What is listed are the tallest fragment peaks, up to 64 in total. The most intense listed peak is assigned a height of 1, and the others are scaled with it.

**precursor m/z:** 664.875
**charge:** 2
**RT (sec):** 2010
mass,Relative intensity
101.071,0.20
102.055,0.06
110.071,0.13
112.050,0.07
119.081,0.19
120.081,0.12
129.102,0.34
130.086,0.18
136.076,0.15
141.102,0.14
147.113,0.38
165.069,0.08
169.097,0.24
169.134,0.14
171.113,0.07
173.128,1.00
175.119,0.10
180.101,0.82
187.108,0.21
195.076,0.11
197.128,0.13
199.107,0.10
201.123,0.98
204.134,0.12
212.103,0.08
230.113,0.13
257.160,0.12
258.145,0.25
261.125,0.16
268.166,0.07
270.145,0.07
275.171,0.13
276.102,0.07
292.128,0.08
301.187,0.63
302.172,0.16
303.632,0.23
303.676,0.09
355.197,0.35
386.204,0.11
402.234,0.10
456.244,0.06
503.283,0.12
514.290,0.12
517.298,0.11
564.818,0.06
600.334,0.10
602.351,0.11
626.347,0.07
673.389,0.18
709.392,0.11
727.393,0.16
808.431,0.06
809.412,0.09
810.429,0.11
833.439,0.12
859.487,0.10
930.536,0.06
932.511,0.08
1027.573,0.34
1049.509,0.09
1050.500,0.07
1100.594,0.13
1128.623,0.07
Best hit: TVTPAK[Carboxymethyl]AVTTPGK (0.75)
Interpreted peaks: a2 (173.128) | b2 (201.123) | y3 (301.187) | y1 (147.113) | b7-H2O++ (355.197) | y1-H2O (129.102) | y10 (1027.573) | int. AK[Carboxymethyl] (258.145) | int. PA (169.097) | y2-NH3 (187.108) | y7 (673.389) | y1-NH3 (130.086) | b7 (727.393) | b3 (302.172) | int. PA-CO (141.102) | y10++ (514.290) | y5 (503.283) | y2 (204.134) | b7-H2O (709.392) | y6 (602.351) | int. TP (199.107) | y8 (859.487) | y4 (402.234) | y11 (1128.623) | int. TPA (270.145) | int. PAK[Carboxymethyl]AVT (626.347) | int. AV (171.113) | int. TPAK[Carboxymethyl] (456.244) | y11++ (564.818)

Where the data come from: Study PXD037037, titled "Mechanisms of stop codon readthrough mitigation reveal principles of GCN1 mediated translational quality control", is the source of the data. Species in the dataset: Caenorhabditis elegans and Homo sapiens. The sample was digested using trypsin. Fragmentation by HCD; spectra measured on Q Exactive HF.